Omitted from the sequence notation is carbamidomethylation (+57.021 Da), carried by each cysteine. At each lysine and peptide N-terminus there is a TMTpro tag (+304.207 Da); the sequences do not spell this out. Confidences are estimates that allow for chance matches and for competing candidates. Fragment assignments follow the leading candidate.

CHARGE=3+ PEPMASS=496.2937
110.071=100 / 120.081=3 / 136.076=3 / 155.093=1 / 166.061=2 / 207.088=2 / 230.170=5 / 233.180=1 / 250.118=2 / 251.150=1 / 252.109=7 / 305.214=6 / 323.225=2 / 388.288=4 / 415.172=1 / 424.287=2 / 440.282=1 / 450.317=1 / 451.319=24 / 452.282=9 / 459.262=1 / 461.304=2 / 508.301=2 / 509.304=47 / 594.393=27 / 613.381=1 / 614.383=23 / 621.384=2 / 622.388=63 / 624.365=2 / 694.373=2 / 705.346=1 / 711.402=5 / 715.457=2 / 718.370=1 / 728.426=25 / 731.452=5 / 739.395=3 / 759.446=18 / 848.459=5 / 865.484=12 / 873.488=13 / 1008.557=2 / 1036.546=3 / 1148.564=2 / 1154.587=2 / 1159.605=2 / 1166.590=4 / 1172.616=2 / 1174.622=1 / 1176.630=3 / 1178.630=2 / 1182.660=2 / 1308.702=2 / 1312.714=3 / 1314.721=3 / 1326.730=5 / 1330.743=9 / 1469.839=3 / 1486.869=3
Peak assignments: 451.319 y1+ +K, 614.383 y2+ +Y, 728.426 y3+ +N, 865.484 y4+ +H, 452.282 b1+ +F, 509.304 b2+ +G, 622.388 b3+ +I, 759.446 b4+ +H, 873.488 b5+ +N, 1036.546 b6+ +Y, 711.402 y3-NH3+, 848.459 y4-NH3+, 424.287 a1+, 594.393 a3+, 731.452 a4+, 1008.557 a6+, 1486.869 precursor+, 251.150 int IH, 252.109 int HN, 415.172 int HNY, 110.071 imm. H, 120.081 imm. F, 136.076 imm. Y, 305.214 whole tag
Call: FGIHNYK [0.99]
Molecular formula: C58[13C]14H109N13[15N]4O16; Theoretical neutral mass: 1485.8589 Da; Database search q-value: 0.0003; Precursor neutral mass: 1485.859 Da

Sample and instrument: Organism of origin: Rattus norvegicus. Conditions of this sample: material: hippocampus; time: young adult (8 weeks old at start); tmt mix: ethanol gavage and water gavage rats; fraction: 18. Proteolytic enzyme: trypsin. The experiment used Q Exactive HF as its mass spectrometer.